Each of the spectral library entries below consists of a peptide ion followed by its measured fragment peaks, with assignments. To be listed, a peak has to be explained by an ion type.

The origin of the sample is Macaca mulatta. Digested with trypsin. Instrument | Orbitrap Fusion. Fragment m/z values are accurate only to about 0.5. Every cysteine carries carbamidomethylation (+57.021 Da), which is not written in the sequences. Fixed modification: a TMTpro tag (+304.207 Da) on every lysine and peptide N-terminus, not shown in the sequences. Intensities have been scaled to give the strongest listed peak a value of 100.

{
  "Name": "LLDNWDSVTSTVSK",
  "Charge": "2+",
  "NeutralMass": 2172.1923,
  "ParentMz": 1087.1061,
  "mz": [1061.53, 1112.59, 1527.78, 646.38, 926.47, 538.32, 825.48, 1229.58, 1247.58, 1113.68, 1617.86, 1528.76, 1062.47, 1755.81, 1148.52, 1227.66, 946.45, 760.41, 637.35, 1025.56, 1348.61, 1642.79, 1722.84, 451.31, 1518.69, 738.39, 1413.75, 1756.83, 1078.07, 418.28, 531.43, 927.49, 1228.70, 1536.76, 1435.67, 1349.62, 1248.61, 1417.76, 1149.46],
  "intensity": [100, 70, 69, 65, 50, 40, 32, 30, 27, 25, 24, 23, 23, 22, 21, 21, 19, 18, 17, 16, 16, 15, 13, 13, 13, 13, 13, 12, 12, 11, 10, 10, 8, 8, 8, 8, 8, 7, 7],
  "annotation": ["b6+", "y8+", "y11+", "b3+", "y6+", "y2+", "y5+", "b8-H2O+", "b8+", "y8+ 13C", "b12-H2O+", "y11+ 13C", "b6+ 13C", "y13+", "b7+", "y9+", "b5+", "b4+", "y3+", "y7+", "b9+", "y12+", "b13+", "y1+", "b11-H2O+", "y4+", "y10+", "y13+ 13C", "precursor-H2O++", "b1+", "b2+", "y6+ 13C", "y9+ 13C", "b11+", "b10+", "b9+ 13C", "b8+ 13C", "b10-H2O+", "b7+ 13C"]
}
Chance of being right: 99%

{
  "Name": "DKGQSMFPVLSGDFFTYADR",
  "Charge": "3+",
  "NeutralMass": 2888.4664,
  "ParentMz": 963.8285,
  "mz": [701.87, 1487.71, 919.37, 1291.53, 1178.46, 1488.69, 799.94, 628.33, 856.42, 1091.45, 928.58, 1402.75, 985.97, 1358.16, 562.80, 900.09, 519.32, 1235.57, 990.83, 920.35, 1179.46, 1634.87],
  "intensity": [100, 81, 38, 37, 35, 34, 32, 28, 25, 23, 22, 20, 20, 16, 14, 14, 13, 13, 12, 12, 12, 12],
  "annotation": ["b7++", "y13+", "y7+", "y11+", "y10+", "y13+ 13C", "b9++", "b6++", "b10++", "y9+", "b12++", "b7+", "b13++", "b19++", "b5++", "b11++", "b4++", "y19++", "y17++", "y7+ 13C", "y10+ 13C", "y14+"]
}
Chance of being right: 99%

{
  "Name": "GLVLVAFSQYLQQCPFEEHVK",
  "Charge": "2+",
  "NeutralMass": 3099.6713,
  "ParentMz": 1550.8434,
  "mz": [1349.70, 687.46, 1189.80, 786.54, 1882.06, 857.63, 1382.84, 1752.94, 1588.76, 1751.99, 574.41, 1460.66, 1190.78, 1912.15, 1004.67, 1350.72, 1623.99, 1883.05, 1589.88, 1495.89, 1718.84, 1383.90, 787.56, 1461.81, 550.38, 1913.15, 1332.72, 1219.74, 858.52, 1865.00, 1220.77, 1477.81, 1091.76, 1994.15, 1587.86, 475.37, 575.41, 1993.13, 1606.82, 816.37],
  "intensity": [100, 90, 76, 72, 65, 65, 62, 55, 53, 48, 48, 46, 45, 44, 41, 41, 39, 38, 35, 33, 31, 31, 26, 25, 24, 24, 23, 22, 20, 19, 16, 16, 14, 14, 13, 12, 12, 12, 12, 11],
  "annotation": ["y8+", "y3+ or b4+", "y7+", "b5+", "y12+", "b6+", "b10+", "b13+ 13C", "y10-NH3+", "b13+", "b3+", "y9-NH3+", "y7+ 13C", "b14+", "b7+", "y8+ 13C", "b12+", "y12+ 13C", "y10-NH3+ 13C", "b11+", "y11+", "b10+ 13C", "b5+ 13C", "y9-NH3+ 13C", "y2+", "b14+ 13C", "y8-NH3+", "b9+", "b6+ 13C", "y12-NH3+", "b9+ 13C", "y9+", "b8+", "y13-NH3+ 13C", "y10-H2O+", "b2+", "b3+ 13C", "y13-NH3+", "b12-NH3+", "y4+"]
}
Chance of being right: 99%